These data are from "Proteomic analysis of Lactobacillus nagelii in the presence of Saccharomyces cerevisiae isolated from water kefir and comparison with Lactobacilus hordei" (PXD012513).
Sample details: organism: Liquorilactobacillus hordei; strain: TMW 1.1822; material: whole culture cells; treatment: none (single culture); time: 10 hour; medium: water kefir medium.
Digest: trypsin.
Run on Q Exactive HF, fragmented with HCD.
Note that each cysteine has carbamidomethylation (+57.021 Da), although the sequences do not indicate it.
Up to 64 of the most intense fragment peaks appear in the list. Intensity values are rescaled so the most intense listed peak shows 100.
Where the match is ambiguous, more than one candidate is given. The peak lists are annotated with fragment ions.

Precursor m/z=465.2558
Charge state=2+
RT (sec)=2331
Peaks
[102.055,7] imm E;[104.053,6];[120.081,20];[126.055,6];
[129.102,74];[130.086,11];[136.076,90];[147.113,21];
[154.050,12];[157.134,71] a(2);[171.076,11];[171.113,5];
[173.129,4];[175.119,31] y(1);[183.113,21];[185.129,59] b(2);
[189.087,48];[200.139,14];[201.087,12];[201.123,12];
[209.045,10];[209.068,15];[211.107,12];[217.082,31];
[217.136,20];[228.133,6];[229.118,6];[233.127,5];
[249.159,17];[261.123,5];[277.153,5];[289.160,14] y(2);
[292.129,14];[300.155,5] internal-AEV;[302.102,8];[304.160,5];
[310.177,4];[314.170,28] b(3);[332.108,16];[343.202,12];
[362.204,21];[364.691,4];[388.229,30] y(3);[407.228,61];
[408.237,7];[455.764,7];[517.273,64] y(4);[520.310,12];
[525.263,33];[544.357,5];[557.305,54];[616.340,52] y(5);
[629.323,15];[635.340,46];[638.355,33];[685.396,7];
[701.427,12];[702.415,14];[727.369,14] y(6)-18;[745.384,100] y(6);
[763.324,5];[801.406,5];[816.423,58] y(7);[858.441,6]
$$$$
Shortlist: {"LAEVEVNR": "99%"}
Error: -0.8 ppm | Intensity explained: 37% | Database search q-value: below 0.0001 | Neutral mass: 928.497 Da | Stretches of unproven order: none